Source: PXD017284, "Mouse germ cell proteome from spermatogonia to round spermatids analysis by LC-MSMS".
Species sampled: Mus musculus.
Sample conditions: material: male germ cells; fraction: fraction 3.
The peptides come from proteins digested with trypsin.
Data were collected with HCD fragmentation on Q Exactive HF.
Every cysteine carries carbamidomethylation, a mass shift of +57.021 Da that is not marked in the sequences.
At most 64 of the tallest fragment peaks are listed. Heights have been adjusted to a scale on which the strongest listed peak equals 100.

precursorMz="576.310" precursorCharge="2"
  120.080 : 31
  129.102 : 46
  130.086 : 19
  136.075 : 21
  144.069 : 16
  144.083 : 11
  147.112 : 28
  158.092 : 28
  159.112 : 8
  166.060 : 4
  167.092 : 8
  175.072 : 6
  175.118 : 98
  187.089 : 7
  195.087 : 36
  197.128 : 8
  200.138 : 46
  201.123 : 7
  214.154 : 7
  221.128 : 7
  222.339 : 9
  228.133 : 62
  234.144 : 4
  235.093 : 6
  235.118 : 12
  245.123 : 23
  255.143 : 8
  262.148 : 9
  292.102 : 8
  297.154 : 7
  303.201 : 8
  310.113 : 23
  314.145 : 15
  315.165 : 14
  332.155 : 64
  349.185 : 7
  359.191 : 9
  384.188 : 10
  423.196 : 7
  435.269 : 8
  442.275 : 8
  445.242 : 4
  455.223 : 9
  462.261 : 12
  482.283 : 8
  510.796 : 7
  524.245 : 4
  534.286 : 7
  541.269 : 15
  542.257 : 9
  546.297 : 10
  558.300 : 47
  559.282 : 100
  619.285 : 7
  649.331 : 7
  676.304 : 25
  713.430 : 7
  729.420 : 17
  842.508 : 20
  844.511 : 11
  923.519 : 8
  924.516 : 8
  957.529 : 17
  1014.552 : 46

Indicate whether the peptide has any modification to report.
No.

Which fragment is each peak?
y1 175.118; y4 442.275; y7 729.420; y8 842.508; y9 957.529; y10 1014.552; b2 195.087; b3 310.113; b4 423.196; b8^2+ 384.188; y1-NH3 158.092; b3-H2O 292.102; a2 167.092

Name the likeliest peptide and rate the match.
HGDLSSLGPLR (prob. 0.99)

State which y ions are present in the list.
y1, y4, y7, y8, y9 and y10.

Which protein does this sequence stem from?
DNA-dependent protein kinase catalytic subunit (Prkdc, P97313), residues 3149 to 3159.

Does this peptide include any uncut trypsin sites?
Count: 0.

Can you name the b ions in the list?
b2, b3, b4 and b8.